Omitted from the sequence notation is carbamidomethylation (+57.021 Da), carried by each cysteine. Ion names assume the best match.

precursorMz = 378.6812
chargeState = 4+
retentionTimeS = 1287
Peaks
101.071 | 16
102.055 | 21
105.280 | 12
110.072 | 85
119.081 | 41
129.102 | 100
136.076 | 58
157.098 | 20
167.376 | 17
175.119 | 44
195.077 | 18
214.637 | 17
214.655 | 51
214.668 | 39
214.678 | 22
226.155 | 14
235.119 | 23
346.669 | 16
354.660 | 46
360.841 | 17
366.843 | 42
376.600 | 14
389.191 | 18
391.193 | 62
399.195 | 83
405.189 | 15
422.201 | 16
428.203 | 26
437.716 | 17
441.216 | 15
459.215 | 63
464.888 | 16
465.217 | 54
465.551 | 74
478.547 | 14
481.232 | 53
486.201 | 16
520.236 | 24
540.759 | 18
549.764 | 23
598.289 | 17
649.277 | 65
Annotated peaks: y1 +R 175.119; y3 +SE 391.193; y4 +E 520.236; y5 +E 649.277; y6^2+ +K 389.191; y7^2+ +P 437.716; y8^2+ +S 481.232; y9^2+ +H 549.764; y9^3+ 366.843; y10^2+ +P 598.289; y10^3+ 399.195; y11^3+ +S 428.203; y9-H2O^2+ 540.759; internal PK 226.155; internal PH 235.119; imm(Q) 101.071; imm(E) 102.055; imm(H) 110.072
First choice: TQSPHSPKEESER - 0.99
PTMs: none | Elemental formula: C61H98N20O25 | Calculated monoisotopic mass: 1510.7012 Da | Precursor mass error: -3.6 ppm | Share of listed intensity explained: 46% | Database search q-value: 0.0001 | Taxon: Mus musculus | Measured neutral mass: 1510.696 Da | Stretches of unproven order: T1-Q2, S11-E12

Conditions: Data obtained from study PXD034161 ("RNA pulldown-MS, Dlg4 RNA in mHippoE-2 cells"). Species: Mus musculus. The study seeks RNA-binding proteins that prefer m6A-modified RNA, using a biotinylated RNA bait from a known m6A site in the Dlg4 (PSD-95) mRNA 3'-UTR. Lysates of a mouse hippocampal cell line were pulled down with m6A-RNA, unmodified A-RNA or no RNA, and the eluates were compared by proteomics. Biotinylated synthetic RNA baits (A or m6A) on streptavidin-agarose incubated with mHippoE-2 cell lysate, washed at least five times, eluted with free biotin; LC-MS/MS on Q Exactive HF. Conditions of this sample: strain: mHippoE-2; material: hippocampal cell line lysate; extract: RNA pulldown, streptavidin-agarose, biotin elution. The proteins underwent trypsin digestion. These spectra were measured on Q Exactive HF.